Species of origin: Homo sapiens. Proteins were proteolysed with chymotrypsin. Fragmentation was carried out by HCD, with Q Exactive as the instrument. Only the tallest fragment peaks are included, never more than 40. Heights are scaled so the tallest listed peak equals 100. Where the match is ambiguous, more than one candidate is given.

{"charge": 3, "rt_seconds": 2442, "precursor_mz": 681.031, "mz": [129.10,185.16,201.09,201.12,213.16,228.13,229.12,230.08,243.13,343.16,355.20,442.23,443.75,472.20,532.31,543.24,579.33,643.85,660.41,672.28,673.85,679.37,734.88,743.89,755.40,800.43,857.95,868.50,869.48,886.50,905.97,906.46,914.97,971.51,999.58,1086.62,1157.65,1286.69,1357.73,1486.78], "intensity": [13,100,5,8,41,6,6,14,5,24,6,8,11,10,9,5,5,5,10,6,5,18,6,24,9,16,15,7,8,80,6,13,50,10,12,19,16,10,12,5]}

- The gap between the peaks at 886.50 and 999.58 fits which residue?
  Delta = 113.08; match: leucine or isoleucine (L/I) (residue mass 113.08).

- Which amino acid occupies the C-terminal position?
  L/I, leucine or isoleucine.

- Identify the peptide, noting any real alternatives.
  * VLNDLEAEASLPEKKGNTL - near certain

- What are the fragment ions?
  {"a2": 185.16, "int EA": 201.09, "int SL": 201.12, "b2": 213.16, "int LN": 228.13, "int DL": 229.12, "int ND": 230.08, "int LE": 243.13, "int LND": 343.16, "int PEK": 355.20, "b4": 442.23, "y8^2": 443.75, "int NDLE": 472.20, "y5": 532.31, "y11^2": 579.33, "y12^2": 643.85, "y6": 660.41, "y13^2": 679.37, "y14-18^2": 734.88, "y14^2": 743.89, "y15^2": 800.43, "y16^2": 857.95, "y8-18": 868.50, "y8-17": 869.48, "y8": 886.50, "y17-18^2": 905.97, "y17-17^2": 906.46, "y17^2": 914.97, "y18^2": 971.51, "y9": 999.58, "y10": 1086.62, "y11": 1157.65, "y12": 1286.69, "y13": 1357.73, "y14": 1486.78}

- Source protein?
  Nucleolar protein 16 (NOP16, Q9Y3C1), residues 93 to 111.

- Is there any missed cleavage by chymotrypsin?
  Cleavage was missed after L2 and L5, for a total of 2.

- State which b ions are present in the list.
  b2 and b4.